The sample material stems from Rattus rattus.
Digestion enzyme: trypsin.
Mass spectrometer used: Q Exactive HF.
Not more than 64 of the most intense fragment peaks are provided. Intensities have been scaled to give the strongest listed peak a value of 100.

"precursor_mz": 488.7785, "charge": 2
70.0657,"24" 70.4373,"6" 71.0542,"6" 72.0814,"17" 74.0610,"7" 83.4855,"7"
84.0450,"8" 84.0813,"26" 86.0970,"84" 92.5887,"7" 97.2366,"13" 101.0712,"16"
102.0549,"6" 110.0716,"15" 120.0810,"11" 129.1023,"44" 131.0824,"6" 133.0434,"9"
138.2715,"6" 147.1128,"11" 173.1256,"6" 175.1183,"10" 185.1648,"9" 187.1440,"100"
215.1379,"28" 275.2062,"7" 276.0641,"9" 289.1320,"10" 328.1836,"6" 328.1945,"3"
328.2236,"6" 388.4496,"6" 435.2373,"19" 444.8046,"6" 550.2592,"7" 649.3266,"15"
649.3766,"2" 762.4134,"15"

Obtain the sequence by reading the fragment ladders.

Neutral precursor mass: 975.542 Da, from m/z 488.7785 at charge 2+.

y series from the C-terminal end, starting value H2O + H+ (19.018):
y1 147.1128: +128.0950 = K
y2 275.2062: +128.0934 = K
y3 435.2373: +160.0311 = C(+57.02)
y4 550.2592: +115.0219 = D
y5 649.3266: +99.0674 = V
y6 762.4134: +113.0868 = L/I
The gap from the last y ion to the whole peptide (MH+) is 214.14, which corresponds to a gap that fits L/I + T (order open)

b series (read from the N-terminus; start 1.007, a proton):
b2 215.1379: +214.1306 = a gap that fits L/I + T (order open)
b3 328.2236: +113.0857 = L/I

What the steps support is <214.1306>LVDC[+57.0215]KK; they leave the rest open. L is written for L/I.

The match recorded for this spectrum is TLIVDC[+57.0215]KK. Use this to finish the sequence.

Gap 214.1306 -> TL (214.132)
The peptide's calculated mass is 975.542 Da.

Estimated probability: 99%
Ion assignments:
| m/z | ion |
|---|---|
| 187.1440 | a2 |
| 86.0970 | imm. L/I |
| 129.1023 | y1-H2O |
| 215.1379 | b2 |
| 84.0813 | imm. K-NH3 |
| 435.2373 | y3 |
| 72.0814 | imm. V |
| 649.3266 | y5 |
| 762.4134 | y6 |
| 147.1128 | y1 |
| 289.1320 | internal-C[+57.0215]K |
| 133.0434 | imm. C(cam) |
| 276.0641 | internal-DC[+57.0215] |
| 74.0610 | a1 |
| 550.2592 | y4 |
| 275.2062 | y2 |
| 328.2236 | b3 |
| 328.1836 | internal-IVD |